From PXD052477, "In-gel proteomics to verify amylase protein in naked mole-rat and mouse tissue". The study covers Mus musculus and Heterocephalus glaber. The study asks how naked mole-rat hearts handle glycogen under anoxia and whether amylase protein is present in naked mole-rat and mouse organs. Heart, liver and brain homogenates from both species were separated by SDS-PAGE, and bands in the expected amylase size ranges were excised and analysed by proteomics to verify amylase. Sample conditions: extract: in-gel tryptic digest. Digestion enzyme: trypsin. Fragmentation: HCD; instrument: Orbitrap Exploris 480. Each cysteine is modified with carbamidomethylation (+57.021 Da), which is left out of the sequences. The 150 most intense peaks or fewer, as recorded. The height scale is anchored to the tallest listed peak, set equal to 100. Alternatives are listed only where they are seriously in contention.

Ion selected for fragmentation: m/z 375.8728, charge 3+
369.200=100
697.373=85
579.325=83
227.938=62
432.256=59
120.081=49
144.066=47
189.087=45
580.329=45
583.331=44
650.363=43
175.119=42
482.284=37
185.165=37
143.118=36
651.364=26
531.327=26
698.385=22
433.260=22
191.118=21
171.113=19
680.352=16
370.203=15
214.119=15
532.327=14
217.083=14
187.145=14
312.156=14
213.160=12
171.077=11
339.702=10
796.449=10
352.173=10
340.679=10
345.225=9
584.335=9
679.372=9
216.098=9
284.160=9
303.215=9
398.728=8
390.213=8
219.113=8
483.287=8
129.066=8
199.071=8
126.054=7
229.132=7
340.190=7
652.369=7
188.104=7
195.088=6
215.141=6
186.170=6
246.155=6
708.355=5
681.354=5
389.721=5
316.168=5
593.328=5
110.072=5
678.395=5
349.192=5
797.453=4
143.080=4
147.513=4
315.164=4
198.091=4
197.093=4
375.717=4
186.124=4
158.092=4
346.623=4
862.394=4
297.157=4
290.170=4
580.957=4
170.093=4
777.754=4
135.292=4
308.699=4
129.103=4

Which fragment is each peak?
[(175.119, "y1"), (369.200, "y3"), (482.284, "y4"), (583.331, "y5"), (697.373, "y6"), (349.192, "y6^2+"), (796.449, "y7"), (398.728, "y7^2+"), (217.083, "b2"), (158.092, "y1-17"), (352.173, "y3-17"), (680.352, "y6-17"), (340.190, "y6-18^2+"), (340.679, "y6-17^2+"), (389.721, "y7-18^2+"), (390.213, "y7-17^2+"), (199.071, "b2-18"), (312.156, "b3-18"), (189.087, "a2"), (297.157, "VNT-18 internal"), (315.164, "VNT internal"), (110.072, "imm(H)"), (370.203, "y3 iso1"), (483.287, "y4 iso1"), (584.335, "y5 iso1"), (681.354, "y6-17 iso1"), (797.453, "y7 iso1")]

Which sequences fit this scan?
DTLVNTIGHR (very strong)

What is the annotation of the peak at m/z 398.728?
The ion observed at m/z 398.728 is y7^2+. It represents the last 7 residues (VNTIGHR), charge 2+.

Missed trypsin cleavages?
None.

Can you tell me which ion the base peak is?
The peak at m/z 369.200 comes from y3, that is, the last 3 residues (GHR), charge 1+.